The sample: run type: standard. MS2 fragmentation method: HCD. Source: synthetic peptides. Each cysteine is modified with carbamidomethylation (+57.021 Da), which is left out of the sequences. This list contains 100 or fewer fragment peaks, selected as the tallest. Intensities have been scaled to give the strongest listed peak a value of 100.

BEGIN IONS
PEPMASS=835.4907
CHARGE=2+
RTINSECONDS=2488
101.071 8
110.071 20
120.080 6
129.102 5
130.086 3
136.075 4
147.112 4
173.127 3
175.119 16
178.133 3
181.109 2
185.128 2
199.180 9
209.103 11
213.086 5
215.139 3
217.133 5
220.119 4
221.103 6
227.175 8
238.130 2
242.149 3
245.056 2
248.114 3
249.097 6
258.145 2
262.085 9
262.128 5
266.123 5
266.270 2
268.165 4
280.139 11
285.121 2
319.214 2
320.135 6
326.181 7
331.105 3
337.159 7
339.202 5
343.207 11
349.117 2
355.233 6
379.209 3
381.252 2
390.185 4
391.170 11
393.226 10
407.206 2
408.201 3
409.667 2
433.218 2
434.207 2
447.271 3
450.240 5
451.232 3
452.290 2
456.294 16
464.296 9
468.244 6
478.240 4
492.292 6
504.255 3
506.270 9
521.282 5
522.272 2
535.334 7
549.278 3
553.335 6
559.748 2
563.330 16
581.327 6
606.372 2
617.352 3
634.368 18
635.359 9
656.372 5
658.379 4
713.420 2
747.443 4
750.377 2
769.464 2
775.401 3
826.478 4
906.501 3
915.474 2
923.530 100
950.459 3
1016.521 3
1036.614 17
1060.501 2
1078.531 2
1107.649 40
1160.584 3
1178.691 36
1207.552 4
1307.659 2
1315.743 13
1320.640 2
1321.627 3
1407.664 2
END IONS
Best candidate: LLQHAALPGLAELPAR (prob. 0.99)
Calculated mass: 1668.9675 Da
Mass error: -0.4 ppm
Intensity explained: 68%
Backbone bonds with an ion: 12 of 15
Fragment matches: imm(Q) at 101.071; imm(H) at 110.071; y1 at 175.119; internal HA-CO at 181.109; internal AL at 185.128; a2 at 199.180; internal HA at 209.103; b2 at 227.175; internal QH-CO at 238.130; internal LQ at 242.149; internal QH at 266.123; internal LPG at 268.165; internal HAA at 280.139; y3-NH3 at 326.181; internal ALPG at 339.202; y3 at 343.207; b3 at 355.233; internal LQH at 379.209; internal LPGL at 381.252; internal HAAL at 393.226; internal QHAA at 408.201; y4 at 456.294; a4 at 464.296; internal PGLAE at 468.244; b4 at 492.292; a5 at 535.334; b5 at 563.330; y12-NH3++ at 581.327; a6 at 606.372; b6 at 634.368; y6 at 656.372; y13++ at 658.379; b7 at 747.443; y7 at 769.464; y8 at 826.478; y9-NH3 at 906.501; y9 at 923.530; y10 at 1036.614; y11 at 1107.649; y12 at 1178.691; y13 at 1315.743